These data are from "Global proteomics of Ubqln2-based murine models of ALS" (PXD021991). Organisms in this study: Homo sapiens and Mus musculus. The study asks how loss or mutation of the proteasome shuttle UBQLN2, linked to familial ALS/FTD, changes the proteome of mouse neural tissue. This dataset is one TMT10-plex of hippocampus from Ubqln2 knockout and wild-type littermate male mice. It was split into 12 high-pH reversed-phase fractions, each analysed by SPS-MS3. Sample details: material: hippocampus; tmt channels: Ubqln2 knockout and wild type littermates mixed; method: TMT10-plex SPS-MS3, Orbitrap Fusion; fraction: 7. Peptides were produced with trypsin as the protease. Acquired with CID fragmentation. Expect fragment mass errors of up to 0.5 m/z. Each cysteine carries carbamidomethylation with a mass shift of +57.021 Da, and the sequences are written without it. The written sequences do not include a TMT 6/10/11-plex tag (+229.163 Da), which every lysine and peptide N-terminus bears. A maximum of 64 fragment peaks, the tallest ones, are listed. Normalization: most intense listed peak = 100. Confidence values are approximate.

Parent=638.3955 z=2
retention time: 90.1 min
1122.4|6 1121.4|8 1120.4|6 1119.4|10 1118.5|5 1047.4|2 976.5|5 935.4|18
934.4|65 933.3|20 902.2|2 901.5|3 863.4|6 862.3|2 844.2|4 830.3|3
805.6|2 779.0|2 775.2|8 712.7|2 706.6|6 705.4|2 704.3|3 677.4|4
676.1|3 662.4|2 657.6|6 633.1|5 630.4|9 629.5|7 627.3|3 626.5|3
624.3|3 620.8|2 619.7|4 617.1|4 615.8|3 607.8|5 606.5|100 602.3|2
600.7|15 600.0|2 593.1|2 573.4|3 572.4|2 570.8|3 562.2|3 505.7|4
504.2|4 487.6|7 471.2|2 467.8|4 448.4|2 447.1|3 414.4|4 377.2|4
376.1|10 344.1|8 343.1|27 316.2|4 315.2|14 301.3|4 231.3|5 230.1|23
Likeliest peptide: ALGTAWAK, high
PTMs: only the fixed ones
Chemical formula: C54[13C]8H100N12[15N]2O14
Calculated mass: 1274.7753 Da
Matched intensity: 5%
Cleavages seen: 5 of 7
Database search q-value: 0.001
Observed mass: 1274.776 Da
Order not shown by the fragments: A5-A7
Peak assignments: 301.3 b1; 376.1 y1; 414.4 b2; 471.2 b3; 572.4 b4; 704.3 y4; 805.6 y5